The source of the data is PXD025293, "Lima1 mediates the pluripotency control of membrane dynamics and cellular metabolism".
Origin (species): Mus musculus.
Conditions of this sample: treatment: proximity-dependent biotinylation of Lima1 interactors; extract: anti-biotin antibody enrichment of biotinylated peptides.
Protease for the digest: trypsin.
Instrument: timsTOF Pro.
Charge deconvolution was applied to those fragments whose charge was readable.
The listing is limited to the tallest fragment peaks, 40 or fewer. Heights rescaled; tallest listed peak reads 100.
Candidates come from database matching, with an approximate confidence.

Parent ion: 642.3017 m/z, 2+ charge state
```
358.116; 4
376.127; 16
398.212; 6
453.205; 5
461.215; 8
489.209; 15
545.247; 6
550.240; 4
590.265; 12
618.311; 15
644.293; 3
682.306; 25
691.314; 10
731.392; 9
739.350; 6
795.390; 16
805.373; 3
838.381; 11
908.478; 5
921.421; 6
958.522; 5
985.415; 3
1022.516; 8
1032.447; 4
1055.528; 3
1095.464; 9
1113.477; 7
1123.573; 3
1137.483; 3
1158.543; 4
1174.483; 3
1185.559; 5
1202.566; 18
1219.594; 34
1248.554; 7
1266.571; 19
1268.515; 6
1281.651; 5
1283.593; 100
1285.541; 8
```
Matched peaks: y3+ +HNK 398.212 | y4+ +M[+15.9949] 545.247 | y5+ +H 682.306 | y6+ +I 795.390 | y7+ +I 908.478 | y8+ +N 1022.516 | y9+ +T 1123.573 | b3+ +C[+57.0215]TN 376.127 | b4+ +I 489.209 | b6+ +IH 739.350 | b9+ +M[+15.9949]HN 1137.483 | y5-CH4SO+ 618.311 | y6-CH4SO+ 731.392 | y8-CH4SO+ 958.522 | b3-H2O+ 358.116 | a4+ 461.215 | precursor+ 1283.593
Match: C[+57.0215]TNIIHM[+15.9949]HNK
Confidence: 99%
Not ruled out: nothing close
Mods: carbamidomethylation on C1 and oxidation on M7 | Elemental formula: C52H86N18O16S2 | Mass error: -1.7 ppm | Share of listed intensity explained: 57% | Bond coverage: 8 of 9 | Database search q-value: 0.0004 | Species: Mus musculus | Observed mass: 1282.589 Da | Termini: one end was not made by the enzyme | Order not fixed by the main ion series: H8-N9